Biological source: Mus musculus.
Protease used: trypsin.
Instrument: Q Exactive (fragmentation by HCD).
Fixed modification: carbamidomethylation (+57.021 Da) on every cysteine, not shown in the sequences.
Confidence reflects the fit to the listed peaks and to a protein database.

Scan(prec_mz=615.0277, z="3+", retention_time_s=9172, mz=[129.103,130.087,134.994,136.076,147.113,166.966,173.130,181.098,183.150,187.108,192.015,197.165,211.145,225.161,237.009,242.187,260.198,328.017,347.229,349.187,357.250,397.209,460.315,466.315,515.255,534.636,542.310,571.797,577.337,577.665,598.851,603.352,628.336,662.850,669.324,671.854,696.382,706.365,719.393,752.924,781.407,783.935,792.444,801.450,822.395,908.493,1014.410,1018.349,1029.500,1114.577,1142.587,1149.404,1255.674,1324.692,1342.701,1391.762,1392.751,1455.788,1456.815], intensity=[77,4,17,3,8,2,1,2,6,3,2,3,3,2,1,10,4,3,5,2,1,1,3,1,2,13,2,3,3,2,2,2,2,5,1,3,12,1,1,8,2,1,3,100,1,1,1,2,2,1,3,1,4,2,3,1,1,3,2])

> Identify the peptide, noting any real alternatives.
LKPLGEAEREFILSLK
Reliability: 0.99

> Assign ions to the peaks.
147.113	y_1
260.198	y_2
347.229	y_3
460.315	y_4
603.352	y_10^2+
1391.762	y_12
696.382	y_12^2+
752.924	y_13^2+
801.450	y_14^2+
534.636	y_14^3+
577.337	y_15^3+
242.187	b_2
792.444	b_14^2+
129.103	y_1-H2O
130.087	y_1-NH3
225.161	b_2-NH3
783.935	b_14-NH3^2+
183.150	PL-CO internal
211.145	PL internal
397.209	PLGE internal